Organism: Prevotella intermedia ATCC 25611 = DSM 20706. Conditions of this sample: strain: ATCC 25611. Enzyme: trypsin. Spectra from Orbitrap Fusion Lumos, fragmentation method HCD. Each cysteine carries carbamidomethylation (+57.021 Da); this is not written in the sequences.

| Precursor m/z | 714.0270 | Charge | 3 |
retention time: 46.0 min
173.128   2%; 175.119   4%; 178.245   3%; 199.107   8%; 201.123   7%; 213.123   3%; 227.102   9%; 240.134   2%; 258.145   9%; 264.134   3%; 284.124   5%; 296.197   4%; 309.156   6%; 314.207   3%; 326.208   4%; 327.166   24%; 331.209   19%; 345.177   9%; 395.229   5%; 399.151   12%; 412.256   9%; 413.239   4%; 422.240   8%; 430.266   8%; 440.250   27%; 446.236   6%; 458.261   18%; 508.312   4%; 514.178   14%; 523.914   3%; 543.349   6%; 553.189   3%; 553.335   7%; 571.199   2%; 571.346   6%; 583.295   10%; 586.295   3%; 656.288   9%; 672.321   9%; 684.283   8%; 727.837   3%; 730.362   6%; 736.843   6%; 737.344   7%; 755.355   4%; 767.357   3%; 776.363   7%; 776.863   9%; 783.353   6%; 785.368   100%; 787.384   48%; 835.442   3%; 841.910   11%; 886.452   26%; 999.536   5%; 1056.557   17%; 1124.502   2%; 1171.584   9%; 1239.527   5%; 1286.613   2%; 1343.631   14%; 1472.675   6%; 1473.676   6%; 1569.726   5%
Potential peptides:
1. SGLSLIPEGDDGLVGFHDGVR, 99%
PTMs: none
Formula: C93H146N26O32
Error: -0.2 ppm
Share of listed intensity explained: 85%
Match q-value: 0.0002
Stretches of unproven order: S1-L3, G19-V20
Annotated peaks: 785.368 = y15++ | 787.384 = y7+ | 440.250 = b5-H2O+ | 886.452 = y8+ | 327.166 = b4-H2O+ | 331.209 = y3+ | 458.261 = b5+ | 1056.557 = y10+ | 514.178 = internal PEGDD | 1343.631 = y13+ | 399.151 = internal PEGD | 841.910 = y16++ | 583.295 = y5+ | 258.145 = b3+ | 776.863 = y15-H2O++ M+1 | 672.321 = y13++ | 227.102 = internal PE | 1171.584 = y11+ | 345.177 = b4+ | 430.266 = a5+ | 199.107 = internal PE-CO | 776.363 = y15-H2O++ | 737.344 = y14++ M+1 | 553.335 = b6-H2O+ | 201.123 = internal LS | 571.346 = b6+ | 543.349 = a6+ | 1473.676 = y14+ M+1 | 730.362 = y6+ | 1472.675 = y14+ | 446.236 = y4+ | 736.843 = y14++ | 999.536 = y9+ | 284.124 = internal PEG | 1569.726 = y15+ | 175.119 = y1+ | 296.197 = internal LSL-H2O | 314.207 = internal LSL | 727.837 = y14-H2O++ | 586.295 = y11++ | 173.128 = internal LS-CO | 571.199 = internal PEGDDG | 240.134 = b3-H2O+ | 1286.613 = y12+